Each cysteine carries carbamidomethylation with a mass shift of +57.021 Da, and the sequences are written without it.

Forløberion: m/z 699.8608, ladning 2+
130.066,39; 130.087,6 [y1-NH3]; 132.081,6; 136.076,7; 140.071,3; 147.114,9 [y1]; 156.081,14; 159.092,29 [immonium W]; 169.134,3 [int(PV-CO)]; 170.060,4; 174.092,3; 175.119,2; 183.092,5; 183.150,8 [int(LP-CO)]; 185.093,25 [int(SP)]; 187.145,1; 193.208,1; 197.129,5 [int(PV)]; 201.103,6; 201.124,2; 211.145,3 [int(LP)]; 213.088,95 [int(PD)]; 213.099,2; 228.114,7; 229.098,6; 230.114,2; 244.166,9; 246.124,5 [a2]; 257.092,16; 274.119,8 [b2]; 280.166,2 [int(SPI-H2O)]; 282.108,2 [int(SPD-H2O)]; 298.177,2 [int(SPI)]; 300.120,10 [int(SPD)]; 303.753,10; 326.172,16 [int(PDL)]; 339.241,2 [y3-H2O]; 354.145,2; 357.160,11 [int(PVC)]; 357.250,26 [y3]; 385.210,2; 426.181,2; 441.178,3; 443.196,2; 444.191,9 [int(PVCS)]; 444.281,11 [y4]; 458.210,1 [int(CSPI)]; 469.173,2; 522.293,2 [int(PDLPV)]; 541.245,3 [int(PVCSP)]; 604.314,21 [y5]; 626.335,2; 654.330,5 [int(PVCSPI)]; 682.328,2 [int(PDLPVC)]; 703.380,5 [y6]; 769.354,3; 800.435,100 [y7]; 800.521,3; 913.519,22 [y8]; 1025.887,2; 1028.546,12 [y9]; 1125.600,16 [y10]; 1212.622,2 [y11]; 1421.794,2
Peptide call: WSPDLPVCSPIK, confident, 99%
Mods: only the fixed ones
Matched intensity: 74%
Source protein: Beta-2-glycoprotein 1 (APOH, F6Z041)
Location: 130-141
Protein's organism: Equus caballus

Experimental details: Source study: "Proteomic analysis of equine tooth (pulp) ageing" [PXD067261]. The sample is from Equus caballus. The sample: material: dental pulp of cheek tooth; extract: guanidine hydrochloride extract. Protease used: trypsin. Instrument | Q Exactive HF.